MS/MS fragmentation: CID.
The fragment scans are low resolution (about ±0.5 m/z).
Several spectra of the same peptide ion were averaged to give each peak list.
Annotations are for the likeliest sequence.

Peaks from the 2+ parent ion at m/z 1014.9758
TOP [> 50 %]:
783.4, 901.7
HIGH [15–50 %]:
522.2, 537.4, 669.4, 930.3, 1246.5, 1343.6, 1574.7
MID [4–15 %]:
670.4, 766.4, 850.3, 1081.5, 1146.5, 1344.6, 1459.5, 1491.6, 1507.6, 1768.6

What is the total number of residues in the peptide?
17 residues.

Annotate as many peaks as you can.
522.2: y4, 669.4: y5, 930.3: y7, 1246.5: y10, 1574.7: y13, 901.7: y15++, 1507.6: b13, 1768.6: b15, 537.4: b5-NH3, 766.4: b7-NH3, 1081.5: b10-H2O, 1343.6: b12-NH3, 783.4: y6 or b7, 670.4: y5 isotope, 1344.6: b12-NH3 isotope

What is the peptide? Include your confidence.
NILNVNDTNTFNFM[Oxidation]NNK - secure, 99%

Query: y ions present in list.
y4, y5, y7, y10, y13 and y15.